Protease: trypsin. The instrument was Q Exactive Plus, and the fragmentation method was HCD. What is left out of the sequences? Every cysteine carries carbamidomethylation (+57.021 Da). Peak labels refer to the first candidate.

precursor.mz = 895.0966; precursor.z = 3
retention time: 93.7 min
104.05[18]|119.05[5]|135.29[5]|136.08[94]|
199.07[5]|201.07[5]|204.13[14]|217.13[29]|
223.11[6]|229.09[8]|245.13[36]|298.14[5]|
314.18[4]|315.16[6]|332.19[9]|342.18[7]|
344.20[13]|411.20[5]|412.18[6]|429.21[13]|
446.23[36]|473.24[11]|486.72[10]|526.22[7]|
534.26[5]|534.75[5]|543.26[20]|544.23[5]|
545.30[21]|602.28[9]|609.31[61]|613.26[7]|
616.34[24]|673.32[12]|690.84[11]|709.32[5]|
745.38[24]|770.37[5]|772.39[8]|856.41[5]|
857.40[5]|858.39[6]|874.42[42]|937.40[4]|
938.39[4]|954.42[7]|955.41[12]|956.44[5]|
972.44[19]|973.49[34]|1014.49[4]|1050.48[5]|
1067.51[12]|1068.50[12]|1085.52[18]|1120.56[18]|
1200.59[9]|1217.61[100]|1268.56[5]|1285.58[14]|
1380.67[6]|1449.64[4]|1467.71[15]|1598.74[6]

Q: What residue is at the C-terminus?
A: K, that is, lysine.

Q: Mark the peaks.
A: 204.13 y2 +GK, 332.19 y3 +Q, 446.23 y4 +N, 545.30 y5 +V, 616.34 y6 +A, 745.38 y7 +E, 874.42 y8 +E, 973.49 y9 +V, 1120.56 y10 +F, 1217.61 y11 +P, 609.31 y11^2+, 1380.67 y12 +Y, 690.84 y12^2+, 1467.71 y13 +S, 1598.74 y14 +M, 856.41 y15^2+ +L, 544.23 b5, 858.39 b8 +SLN, 972.44 b9 +N, 1085.52 b10 +L, 314.18 y3-H2O, 315.16 y3-NH3, 429.21 y4-NH3, 857.40 y8-NH3, 1200.59 y11-NH3, 199.07 b2-H2O, 298.14 b3-H2O, 412.18 b4-H2O, 526.22 b5-H2O, 613.26 b6-H2O, 954.42 b9-H2O, 955.41 b9-NH3, 1067.51 b10-H2O, 1068.50 b10-NH3, 1285.58 b12-H2O, 217.13 int PF-CO, 229.09 int NN, 245.13 int PF, 342.18 int LNN, 344.20 int PFV, 473.24 int PFVE, 602.28 int PFVEE, 673.32 int PFVEEA, 104.05 imm M, 136.08 imm Y

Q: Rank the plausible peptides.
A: ESVNNSLNNLMSYPFVEEAVNQGK - almost certain

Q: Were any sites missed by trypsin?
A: It has none.